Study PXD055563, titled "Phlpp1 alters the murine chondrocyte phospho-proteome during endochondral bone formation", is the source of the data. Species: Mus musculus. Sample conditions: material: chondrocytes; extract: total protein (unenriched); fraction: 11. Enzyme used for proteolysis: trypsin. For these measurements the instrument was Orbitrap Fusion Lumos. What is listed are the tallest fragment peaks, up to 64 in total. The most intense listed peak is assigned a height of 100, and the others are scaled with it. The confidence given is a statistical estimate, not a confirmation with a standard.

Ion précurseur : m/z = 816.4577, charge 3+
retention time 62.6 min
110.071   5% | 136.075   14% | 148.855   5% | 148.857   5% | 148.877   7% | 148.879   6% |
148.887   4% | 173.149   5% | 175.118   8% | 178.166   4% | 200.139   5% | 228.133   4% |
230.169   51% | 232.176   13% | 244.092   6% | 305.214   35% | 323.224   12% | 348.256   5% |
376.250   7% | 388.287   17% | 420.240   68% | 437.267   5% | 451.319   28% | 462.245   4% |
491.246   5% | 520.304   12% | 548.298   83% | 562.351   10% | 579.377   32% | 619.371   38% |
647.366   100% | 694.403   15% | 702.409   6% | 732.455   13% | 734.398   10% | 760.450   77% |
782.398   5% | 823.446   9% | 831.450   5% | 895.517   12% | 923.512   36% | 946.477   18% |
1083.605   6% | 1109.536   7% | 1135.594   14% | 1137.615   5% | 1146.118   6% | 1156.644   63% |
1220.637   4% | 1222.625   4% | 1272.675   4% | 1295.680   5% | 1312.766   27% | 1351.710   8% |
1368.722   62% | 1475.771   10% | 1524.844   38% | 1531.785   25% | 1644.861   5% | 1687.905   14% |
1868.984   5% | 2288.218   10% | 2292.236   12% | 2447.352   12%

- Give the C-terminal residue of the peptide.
  Lysine, K.

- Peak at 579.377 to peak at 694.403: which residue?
  Observed difference: 115.026. Matching residue: aspartate (D). Residue mass: 115.027.

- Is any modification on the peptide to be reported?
  Yes, this peptide has a TMTpro tag on the N-terminus, a TMTpro tag on K9 and a TMTpro tag on K13.

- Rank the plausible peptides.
    (+304.21)-DQVIYPDGK(+304.21)EDQK(+304.21) | 99%

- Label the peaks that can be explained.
  136.075 (immonium Y), 200.139 (internal-QV-CO), 228.133 (internal-QV), 244.092 (internal-DQ), 305.214 (intact tag), 420.240 (b1), 451.319 (y1), 520.304 (a2), 548.298 (b2), 562.351 (y2-NH3), 579.377 (y2), 619.371 (a3), 647.366 (b3), 694.403 (y3), 702.409 (internal-PDGK(+304.21)), 732.455 (a4), 734.398 (internal-DGK(+304.21)E), 760.450 (b4), 823.446 (y4), 831.450 (internal-PDGK(+304.21)E), 895.517 (a5), 923.512 (b5), 946.477 (internal-PDGK(+304.21)ED), 1135.594 (b7), 1312.766 (y6), 1524.844 (y8), 1687.905 (y9), 1868.984 (b11), 2447.352 (prec)

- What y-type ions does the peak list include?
  y1, y2, y3, y4, y6, y8 and y9.

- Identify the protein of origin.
  ATP-binding cassette sub-family D member 3 (Abcd3, P55096), residues 521 to 533.

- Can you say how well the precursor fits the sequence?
  Theoretical m/z 816.4581; mass error -0.5 ppm.